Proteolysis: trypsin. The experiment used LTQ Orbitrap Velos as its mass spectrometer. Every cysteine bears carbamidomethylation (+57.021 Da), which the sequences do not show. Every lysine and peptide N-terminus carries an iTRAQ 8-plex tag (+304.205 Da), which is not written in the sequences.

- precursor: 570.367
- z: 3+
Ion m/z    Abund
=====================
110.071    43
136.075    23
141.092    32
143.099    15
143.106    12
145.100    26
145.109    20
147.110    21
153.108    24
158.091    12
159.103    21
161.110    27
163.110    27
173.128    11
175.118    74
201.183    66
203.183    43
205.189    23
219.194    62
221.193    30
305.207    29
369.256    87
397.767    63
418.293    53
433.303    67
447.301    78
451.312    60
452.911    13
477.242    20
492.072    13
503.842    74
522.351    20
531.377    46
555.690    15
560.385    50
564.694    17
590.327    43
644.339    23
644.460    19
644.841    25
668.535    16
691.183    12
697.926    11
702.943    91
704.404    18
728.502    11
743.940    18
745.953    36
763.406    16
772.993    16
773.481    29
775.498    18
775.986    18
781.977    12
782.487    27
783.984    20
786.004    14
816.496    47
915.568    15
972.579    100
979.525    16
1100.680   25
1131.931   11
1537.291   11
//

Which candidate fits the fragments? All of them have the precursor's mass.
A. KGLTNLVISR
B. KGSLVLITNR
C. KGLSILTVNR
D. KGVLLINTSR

(D)
Counting the matched b and y ions gives 5 for A, 5 for B, 5 for C and 11 for D.

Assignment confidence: very strong
Peak identities:
175.118: y1
477.242: y4
590.327: y5
816.496: y7
915.568: y8
972.579: y9
369.256: b1^2
397.767: b2^2
447.301: b3^2
503.842: b4^2
560.385: b5^2
158.091: y1-NH3
564.694: precursor-NH3^3